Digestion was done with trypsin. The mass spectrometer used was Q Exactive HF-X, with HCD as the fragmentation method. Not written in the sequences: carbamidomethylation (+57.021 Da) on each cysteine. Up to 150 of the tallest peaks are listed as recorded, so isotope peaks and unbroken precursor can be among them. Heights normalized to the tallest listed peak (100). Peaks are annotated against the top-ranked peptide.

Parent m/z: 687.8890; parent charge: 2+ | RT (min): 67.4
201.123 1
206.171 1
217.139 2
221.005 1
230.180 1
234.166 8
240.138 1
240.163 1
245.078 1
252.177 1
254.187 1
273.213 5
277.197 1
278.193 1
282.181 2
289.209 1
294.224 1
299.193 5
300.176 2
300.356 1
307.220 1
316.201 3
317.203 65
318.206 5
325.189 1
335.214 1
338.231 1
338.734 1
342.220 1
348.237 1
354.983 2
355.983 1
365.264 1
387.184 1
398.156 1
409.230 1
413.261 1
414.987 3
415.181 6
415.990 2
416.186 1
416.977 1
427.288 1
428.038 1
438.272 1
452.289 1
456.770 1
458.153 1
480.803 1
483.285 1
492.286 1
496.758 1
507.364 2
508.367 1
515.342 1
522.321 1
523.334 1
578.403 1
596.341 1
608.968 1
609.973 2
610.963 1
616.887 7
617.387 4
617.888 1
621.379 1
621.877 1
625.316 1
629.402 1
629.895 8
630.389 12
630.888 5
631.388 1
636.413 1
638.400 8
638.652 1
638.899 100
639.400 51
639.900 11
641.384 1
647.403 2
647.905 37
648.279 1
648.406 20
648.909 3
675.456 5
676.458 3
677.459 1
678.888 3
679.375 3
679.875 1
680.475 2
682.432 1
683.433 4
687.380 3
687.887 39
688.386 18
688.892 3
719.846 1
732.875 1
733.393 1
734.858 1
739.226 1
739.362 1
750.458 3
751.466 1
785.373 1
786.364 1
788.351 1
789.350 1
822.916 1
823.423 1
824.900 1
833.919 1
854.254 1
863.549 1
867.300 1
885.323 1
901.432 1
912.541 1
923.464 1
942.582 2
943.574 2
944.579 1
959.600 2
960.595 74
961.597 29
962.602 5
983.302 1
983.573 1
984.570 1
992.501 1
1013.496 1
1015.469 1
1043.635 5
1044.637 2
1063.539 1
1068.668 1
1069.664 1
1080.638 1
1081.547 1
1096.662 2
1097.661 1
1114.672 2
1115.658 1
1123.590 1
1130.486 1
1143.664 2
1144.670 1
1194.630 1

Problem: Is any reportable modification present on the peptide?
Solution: Yes, the peptide carries a heavy SILAC label on R1, phosphorylation on T3 and a heavy SILAC label on R12.

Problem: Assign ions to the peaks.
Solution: 294.224 = y2 +IR[+6.0201], 365.264 = y3 +A, 452.289 = y4 +S, 523.334 = y5 +A, 636.413 = y6 +L, 750.458 = y7 +N, 863.549 = y8 +I, 960.595 = y9 +P, 480.803 = y9++, 234.166 = b2 +R[+6.0201]A, 415.181 = b3 +T[+79.9663], 625.316 = b5 +PI, 739.362 = b6 +N, 1081.547 = b10, 1194.630 = b11 +I, 277.197 = y2-NH3, 348.237 = y3-NH3, 942.582 = y9-H2O, 943.574 = y9-NH3, 1043.635 = y10-H3PO4, 1123.590 = y10-H2O, 522.321 = y10-H3PO4++, 1114.672 = y11-H3PO4, 217.139 = b2-NH3, 317.203 = b3-H3PO4, 398.156 = b3-NH3, 641.384 = b6-H3PO4, 413.261 = b8-H3PO4++, 912.541 = b9-H3PO4, 992.501 = b9-H2O, 456.770 = b9-H3PO4++, 496.758 = b9-H2O++, 983.573 = b10-H3PO4, 1063.539 = b10-H2O, 492.286 = b10-H3PO4++, 1096.662 = b11-H3PO4, 206.171 = a2, 387.184 = a3, 638.899 = precursor-H3PO4++, 678.888 = precursor-H2O++, 679.375 = precursor-NH3++, 687.887 = precursor++, 325.189 = PIN internal, 438.272 = PINL internal, 596.341 = PINLAS internal, 318.206 = b3-H3PO4 isotope, 416.186 = b3 isotope, 639.400 = precursor-H3PO4++ isotope, 639.900 = precursor-H3PO4++ 2nd isotope, 679.875 = precursor-NH3++ isotope, 688.386 = precursor++ isotope, 688.892 = precursor++ 2nd isotope, 751.466 = y7 isotope, 944.579 = y9-NH3 isotope, 961.597 = y9 isotope, 962.602 = y9 2nd isotope, 984.570 = b10-H3PO4 isotope, 1044.637 = y10-H3PO4 isotope, 1097.661 = b11-H3PO4 isotope

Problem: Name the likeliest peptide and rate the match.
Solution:
1) R[+6.0201]AT[+79.9663]PINLASAIR[+6.0201] (prob. 0.99)